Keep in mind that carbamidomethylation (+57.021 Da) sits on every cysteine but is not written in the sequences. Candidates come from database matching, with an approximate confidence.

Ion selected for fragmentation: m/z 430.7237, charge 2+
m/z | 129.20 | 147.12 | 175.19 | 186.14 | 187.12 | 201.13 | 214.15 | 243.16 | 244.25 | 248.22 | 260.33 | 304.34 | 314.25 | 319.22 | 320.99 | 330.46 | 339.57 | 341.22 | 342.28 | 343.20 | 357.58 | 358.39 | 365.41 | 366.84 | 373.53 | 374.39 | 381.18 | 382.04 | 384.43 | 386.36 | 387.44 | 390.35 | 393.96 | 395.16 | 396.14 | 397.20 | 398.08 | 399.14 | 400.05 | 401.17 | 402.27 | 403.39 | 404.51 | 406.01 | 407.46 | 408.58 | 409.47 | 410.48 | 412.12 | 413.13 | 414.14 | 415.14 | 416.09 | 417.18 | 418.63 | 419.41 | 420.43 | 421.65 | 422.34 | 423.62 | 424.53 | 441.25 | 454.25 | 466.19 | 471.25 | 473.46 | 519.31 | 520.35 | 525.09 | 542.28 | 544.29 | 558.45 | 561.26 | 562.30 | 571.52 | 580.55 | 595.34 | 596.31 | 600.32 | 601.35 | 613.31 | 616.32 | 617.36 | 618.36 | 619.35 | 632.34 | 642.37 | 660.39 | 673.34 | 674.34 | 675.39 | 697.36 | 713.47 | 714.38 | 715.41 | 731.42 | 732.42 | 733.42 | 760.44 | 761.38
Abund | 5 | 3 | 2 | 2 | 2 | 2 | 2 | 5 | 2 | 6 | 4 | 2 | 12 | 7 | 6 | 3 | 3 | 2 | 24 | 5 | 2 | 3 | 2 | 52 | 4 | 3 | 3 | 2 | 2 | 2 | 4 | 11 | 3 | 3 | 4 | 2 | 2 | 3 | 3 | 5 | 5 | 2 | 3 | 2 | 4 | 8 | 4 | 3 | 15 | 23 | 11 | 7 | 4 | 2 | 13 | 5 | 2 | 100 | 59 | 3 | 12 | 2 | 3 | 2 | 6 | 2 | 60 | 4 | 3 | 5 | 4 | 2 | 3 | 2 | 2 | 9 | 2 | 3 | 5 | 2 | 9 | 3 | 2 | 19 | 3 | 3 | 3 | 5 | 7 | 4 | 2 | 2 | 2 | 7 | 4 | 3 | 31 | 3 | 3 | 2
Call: GANVEAATK
Conf.: 90%
Mods: none
Molecular formula: C35H61N11O14
Calculated monoisotopic mass: 859.4399 Da
Error: -8.2 ppm
Matched intensity: 50%
Cleavages seen: 7 of 8
Species: Magallana gigas
Observed mass: 859.433 Da
Order not fixed by the main ion series: G1-A2
Assigned peaks: {"147.12": "y1", "248.22": "y2", "319.22": "y3", "390.35": "y4", "519.31": "y5", "618.36": "y6", "732.42": "y7", "366.84": "y7++", "243.16": "b3", "342.28": "b4", "471.25": "b5", "542.28": "b6", "613.31": "b7", "454.25": "b5-NH3", "595.34": "b7-H2O", "596.31": "b7-NH3", "697.36": "b8-NH3", "314.25": "a4", "421.65": "precursor-H2O++", "520.35": "y5 isotope", "619.35": "y6 isotope", "733.42": "y7 isotope"}

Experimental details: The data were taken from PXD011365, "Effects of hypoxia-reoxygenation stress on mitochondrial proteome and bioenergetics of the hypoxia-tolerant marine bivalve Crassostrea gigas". Taxonomy: Magallana gigas. Experimental condition: material: gill mitochondria; extract: phosphoprotein-enriched mitochondrial proteins. Proteins were cut into peptides with trypsin. Fragment masses are of low resolution, good to about 0.5 m/z.